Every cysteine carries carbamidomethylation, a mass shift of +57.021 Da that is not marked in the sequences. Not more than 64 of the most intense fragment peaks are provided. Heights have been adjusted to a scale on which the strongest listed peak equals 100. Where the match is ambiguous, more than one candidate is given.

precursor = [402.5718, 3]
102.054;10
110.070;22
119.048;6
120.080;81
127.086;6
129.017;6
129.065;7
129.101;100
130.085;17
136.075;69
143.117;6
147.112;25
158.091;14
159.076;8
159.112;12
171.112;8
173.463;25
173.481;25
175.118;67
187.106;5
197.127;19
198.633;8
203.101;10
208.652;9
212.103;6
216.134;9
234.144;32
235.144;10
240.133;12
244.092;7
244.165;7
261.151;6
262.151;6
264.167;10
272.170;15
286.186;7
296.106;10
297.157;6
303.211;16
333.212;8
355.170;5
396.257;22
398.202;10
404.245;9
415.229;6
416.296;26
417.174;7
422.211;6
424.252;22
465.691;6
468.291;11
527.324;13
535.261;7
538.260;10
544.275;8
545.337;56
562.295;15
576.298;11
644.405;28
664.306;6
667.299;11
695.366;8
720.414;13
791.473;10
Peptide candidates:
- KQGTFVELKR | confident
Molecular formula: C54H92N16O15 | Explained intensity: 37% | Backbone bonds with an ion: 6 of 9 | Source protein: Large ribosomal subunit protein eL21 (ROHU_014751, A0A498NSE5) | Residues: 121-130 | Organism: Labeo rohita
Matched peaks: E immonium (102.054), b2-H2O(2+) (120.080), y1-NH3 (158.091), y1 (175.118), y3(2+) (208.652), b2-NH3 (240.133), y4-H2O(2+) (264.167), a3 (286.186), b3-NH3 (297.157), y2 (303.211), b4-NH3 (398.202), b4 (415.229), y3 (416.296), y4-H2O (527.324), y4 (545.337), b5 (562.295), y5 (644.405), y6 (791.473)

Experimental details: Taxonomy: Labeo rohita. Sample details: material: intestine tissue; treatment: vehicle (PBS injection); time: 48 hours post infection. Enzyme: trypsin. Spectra from Orbitrap Fusion, fragmentation method HCD.